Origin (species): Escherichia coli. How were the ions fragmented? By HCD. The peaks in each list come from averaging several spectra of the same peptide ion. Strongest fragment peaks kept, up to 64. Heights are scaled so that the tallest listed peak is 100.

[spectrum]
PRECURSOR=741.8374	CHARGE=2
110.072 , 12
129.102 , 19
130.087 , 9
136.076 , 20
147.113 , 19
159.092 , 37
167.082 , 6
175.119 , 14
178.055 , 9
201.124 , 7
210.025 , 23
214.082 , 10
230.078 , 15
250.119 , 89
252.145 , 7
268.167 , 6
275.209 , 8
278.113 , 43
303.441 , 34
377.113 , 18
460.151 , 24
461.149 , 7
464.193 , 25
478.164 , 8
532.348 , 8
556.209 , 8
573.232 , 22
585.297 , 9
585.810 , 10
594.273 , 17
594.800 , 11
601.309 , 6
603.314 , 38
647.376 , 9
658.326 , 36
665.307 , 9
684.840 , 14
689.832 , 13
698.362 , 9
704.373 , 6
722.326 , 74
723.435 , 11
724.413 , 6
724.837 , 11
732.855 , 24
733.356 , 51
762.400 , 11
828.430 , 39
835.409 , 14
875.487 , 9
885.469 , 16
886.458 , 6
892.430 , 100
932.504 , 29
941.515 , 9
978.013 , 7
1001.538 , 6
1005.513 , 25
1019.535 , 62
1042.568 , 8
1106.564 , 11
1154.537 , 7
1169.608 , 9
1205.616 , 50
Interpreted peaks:
ion	m/z
y1	175.119
y5	594.273
y6	665.307
y7	722.326
y8	835.409
y9	892.430
y10	1005.513
y11	1106.564
b2	230.078
b3	377.113
b4	478.164
y6-CH4SO	601.309
y7-CH4SO	658.326
y9-CH4SO	828.430
y10-CH4SO	941.515
y11-CH4SO	1042.568
b4-H2O	460.151
b5-H2O	573.232
b4-H2O M+1	461.149
ID: N(deam)NM(ox)TIGIGAGQM(ox)SR 0.50 / NN(deam)M(ox)TIGIGAGQM(ox)SR 0.45
The peaks do not settle the modification site.
Protein match: Bifunctional purine biosynthesis protein PurH (purH, P15639)
Organism: Escherichia coli